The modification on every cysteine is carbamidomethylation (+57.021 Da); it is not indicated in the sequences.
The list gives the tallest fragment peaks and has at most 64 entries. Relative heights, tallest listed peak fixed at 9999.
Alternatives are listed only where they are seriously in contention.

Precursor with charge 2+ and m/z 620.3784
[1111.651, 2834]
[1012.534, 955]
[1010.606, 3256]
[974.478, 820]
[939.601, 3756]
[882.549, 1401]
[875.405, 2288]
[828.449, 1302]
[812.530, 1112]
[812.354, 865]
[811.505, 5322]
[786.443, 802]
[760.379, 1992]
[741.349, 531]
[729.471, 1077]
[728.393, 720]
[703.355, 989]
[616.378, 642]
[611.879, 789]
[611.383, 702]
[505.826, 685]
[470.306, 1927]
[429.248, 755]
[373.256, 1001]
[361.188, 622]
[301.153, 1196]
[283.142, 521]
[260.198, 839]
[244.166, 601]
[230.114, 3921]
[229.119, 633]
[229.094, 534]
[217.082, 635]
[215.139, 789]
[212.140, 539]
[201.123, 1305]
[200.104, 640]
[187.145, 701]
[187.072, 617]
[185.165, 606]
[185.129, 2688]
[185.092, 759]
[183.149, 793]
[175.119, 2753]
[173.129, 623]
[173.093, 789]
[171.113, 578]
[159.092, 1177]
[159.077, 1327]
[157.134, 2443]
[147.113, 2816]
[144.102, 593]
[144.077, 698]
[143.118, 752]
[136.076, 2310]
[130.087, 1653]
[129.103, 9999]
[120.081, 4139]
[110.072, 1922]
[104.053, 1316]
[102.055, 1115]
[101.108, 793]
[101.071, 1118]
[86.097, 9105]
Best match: KTGAAPIIDVVR
P(correct): 0.99
Modified residues: none | Monoisotopic mass: 1238.7347 Da | Precursor mass error: +6.1 ppm | Share of listed intensity explained: 32% | Bond coverage: 6 of 11 | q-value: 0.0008 | Precursor neutral mass: 1238.742 Da | Peptide ends: one end was not made by the enzyme
Peak annotations:
  86.097 immonium L/I
  101.108 a1+
  175.119 y1+
  200.104 internal-GAA
  212.140 b2-H2O+
  230.114 internal-TGA
  301.153 internal-TGAA
  373.256 y3+
  429.248 b5+
  811.505 y7+
  882.549 y8+
  1010.606 y10+
  1111.651 y11+

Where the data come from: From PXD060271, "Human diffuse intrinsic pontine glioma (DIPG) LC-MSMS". The sample derives from Homo sapiens. The study examines how H3.3K27M oncohistones drive CREB5/ID1 expression to sustain stem-like states in diffuse intrinsic pontine glioma (DIPG) cells, and how CREB5 works with the chromatin remodeler BRG1. This dataset is an anti-Flag immunoprecipitation mass spectrometry experiment in DIPG cells, comparing a Flag-tagged bait with an empty vector control. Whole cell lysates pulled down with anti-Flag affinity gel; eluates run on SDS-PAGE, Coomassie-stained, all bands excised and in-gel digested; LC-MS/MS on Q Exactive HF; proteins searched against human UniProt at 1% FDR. Conditions of this sample: material: cells; extract: anti-Flag immunoprecipitation. Proteolysis was carried out with trypsin. Instrument: Q Exactive HF, HCD.